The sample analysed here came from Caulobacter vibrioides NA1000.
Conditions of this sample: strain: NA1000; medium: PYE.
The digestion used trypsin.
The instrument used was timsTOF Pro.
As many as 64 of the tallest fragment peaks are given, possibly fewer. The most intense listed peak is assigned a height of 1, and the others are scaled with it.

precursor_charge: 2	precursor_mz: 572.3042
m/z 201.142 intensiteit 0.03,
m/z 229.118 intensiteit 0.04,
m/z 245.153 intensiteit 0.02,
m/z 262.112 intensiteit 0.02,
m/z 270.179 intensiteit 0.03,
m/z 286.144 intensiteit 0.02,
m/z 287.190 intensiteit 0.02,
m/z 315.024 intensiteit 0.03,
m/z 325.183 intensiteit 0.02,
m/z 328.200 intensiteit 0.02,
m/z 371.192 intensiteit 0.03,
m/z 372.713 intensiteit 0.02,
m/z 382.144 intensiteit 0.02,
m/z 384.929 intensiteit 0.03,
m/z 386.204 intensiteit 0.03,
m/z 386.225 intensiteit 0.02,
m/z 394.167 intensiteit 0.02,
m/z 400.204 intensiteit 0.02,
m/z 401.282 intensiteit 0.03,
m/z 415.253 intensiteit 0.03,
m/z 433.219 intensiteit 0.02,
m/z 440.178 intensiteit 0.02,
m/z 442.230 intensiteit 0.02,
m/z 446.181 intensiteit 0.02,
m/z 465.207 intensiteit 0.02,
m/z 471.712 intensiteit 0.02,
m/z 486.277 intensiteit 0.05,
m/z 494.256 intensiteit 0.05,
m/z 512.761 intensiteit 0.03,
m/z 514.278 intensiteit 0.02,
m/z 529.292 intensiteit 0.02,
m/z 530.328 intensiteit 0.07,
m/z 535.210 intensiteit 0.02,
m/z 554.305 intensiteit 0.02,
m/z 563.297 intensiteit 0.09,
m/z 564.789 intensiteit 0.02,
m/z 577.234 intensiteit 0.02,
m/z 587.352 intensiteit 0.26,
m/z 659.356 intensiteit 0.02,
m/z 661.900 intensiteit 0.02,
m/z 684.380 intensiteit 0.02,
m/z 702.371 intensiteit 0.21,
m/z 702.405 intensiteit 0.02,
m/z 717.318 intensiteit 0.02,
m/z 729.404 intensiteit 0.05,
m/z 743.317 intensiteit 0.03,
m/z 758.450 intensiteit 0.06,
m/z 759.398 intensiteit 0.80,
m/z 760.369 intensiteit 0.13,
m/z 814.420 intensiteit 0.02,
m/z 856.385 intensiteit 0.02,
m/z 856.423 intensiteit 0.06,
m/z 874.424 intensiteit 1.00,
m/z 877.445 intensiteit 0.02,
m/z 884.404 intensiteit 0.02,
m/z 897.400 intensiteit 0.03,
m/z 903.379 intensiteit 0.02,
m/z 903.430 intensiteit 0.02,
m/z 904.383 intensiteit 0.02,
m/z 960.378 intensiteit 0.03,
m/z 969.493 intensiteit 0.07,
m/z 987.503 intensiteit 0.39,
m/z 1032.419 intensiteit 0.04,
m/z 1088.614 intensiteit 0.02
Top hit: GVLDGN(deam)GELIR
Probability correct: 99%
Modifications: deamidation on N6
Calculated mass: 1142.5932 Da
Backbone bonds with an ion: 8 of 10
Precursor neutral mass: 1142.594 Da
Marked peaks: 229.118 int LD, 270.179 b3, 371.192 y7-H2O++, 401.282 y3, 442.230 b5, 494.256 y9++, 530.328 y4, 563.297 precursor-H2O++, 587.352 y5, 684.380 y6-H2O, 702.371 y6, 743.317 b8, 759.398 y7, 856.423 y8-H2O, 874.424 y8, 969.493 b10, 987.503 y9